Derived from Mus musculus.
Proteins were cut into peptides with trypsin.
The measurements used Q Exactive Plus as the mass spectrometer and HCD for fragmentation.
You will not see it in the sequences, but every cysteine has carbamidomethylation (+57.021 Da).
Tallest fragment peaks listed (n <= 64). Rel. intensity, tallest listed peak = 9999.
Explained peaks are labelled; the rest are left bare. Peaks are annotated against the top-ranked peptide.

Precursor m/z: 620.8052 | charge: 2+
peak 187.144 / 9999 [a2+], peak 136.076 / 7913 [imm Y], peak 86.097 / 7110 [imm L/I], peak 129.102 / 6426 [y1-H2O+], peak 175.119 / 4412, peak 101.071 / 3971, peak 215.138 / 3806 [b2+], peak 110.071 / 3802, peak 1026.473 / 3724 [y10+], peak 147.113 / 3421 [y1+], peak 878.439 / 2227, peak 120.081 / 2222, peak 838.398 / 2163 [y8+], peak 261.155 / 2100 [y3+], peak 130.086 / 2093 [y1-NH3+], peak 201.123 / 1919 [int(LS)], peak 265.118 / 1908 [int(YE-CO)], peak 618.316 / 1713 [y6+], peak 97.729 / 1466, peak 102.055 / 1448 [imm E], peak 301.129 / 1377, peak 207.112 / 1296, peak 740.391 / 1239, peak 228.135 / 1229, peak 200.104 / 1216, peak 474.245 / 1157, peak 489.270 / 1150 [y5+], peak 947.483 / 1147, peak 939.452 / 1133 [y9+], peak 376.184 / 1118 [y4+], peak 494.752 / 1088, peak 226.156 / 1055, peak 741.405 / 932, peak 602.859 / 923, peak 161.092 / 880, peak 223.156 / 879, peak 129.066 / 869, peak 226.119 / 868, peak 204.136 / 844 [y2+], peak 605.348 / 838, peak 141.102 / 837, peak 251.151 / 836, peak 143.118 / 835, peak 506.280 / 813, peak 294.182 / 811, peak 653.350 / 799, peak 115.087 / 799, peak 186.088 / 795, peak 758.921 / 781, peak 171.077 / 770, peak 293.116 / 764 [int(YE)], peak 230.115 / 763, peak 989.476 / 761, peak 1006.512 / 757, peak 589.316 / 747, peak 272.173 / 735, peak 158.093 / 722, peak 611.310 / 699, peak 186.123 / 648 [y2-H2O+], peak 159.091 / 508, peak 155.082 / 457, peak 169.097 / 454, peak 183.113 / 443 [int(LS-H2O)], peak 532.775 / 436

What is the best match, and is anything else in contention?
TLSTGYEIDGGK
Assignment confidence: 99%
Alternatives: nothing close